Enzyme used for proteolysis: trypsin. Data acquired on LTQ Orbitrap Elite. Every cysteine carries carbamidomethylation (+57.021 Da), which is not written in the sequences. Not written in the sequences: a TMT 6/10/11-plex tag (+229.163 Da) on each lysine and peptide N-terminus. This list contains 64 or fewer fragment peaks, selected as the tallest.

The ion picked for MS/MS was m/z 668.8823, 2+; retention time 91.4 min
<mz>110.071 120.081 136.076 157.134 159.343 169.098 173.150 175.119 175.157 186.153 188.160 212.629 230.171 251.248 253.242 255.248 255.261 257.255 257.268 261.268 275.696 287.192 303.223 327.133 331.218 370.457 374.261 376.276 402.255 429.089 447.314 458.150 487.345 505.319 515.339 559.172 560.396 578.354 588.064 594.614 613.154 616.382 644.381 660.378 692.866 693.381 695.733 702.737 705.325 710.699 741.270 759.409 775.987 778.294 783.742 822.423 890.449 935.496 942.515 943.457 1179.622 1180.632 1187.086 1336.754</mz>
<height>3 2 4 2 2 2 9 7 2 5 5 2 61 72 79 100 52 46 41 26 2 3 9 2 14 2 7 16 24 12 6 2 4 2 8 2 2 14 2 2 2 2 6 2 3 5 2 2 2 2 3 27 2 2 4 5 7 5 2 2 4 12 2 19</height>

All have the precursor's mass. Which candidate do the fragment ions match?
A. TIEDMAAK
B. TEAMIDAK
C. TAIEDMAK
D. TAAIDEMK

C, namely TAIEDMAK. Matched b and y ions by option: 4 for A, 4 for B, 11 for C and 4 for D.

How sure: very high, 99%
Labelled peaks: 230.171 whole tag; 759.409 b5; 402.255 b2; 1336.754 precursor; 376.276 y1; 331.218 b1; 578.354 y3; 303.223 a1; 515.339 b3; 374.261 a2; 890.449 b6; 644.381 b4; 447.314 y2; 822.423 y5; 693.381 y4; 487.345 a3; 616.382 a4